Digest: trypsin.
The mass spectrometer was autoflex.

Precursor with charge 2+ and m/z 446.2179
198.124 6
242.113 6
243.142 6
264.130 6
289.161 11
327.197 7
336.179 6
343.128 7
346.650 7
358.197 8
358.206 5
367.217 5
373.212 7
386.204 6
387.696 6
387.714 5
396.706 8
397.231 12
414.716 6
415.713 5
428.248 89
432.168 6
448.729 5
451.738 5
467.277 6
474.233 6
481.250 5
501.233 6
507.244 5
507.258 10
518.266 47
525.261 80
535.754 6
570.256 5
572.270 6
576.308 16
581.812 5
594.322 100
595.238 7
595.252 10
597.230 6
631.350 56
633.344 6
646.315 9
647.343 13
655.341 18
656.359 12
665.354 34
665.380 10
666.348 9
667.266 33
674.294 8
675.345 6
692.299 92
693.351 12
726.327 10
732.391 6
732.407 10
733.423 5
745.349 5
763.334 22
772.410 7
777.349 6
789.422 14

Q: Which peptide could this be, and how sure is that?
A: KAPS(+79.97)PPSK
Estimated confidence: very strong

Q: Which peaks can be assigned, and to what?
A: 428.248 y4+, 595.252 y5+, 692.299 y6+, 346.650 y6++, 763.334 y7+, 594.322 y6-H3PO4+, 674.294 y6-H2O+, 665.354 y7-H3PO4+, 647.343 b7-H3PO4+, 397.231 prec-H3PO4++
Another precursor seems to contribute: TGTLTQNR [z=2] - 289.161 y2+, 518.266 y4+, 631.350 y5+, 732.391 y6+, 789.422 y7+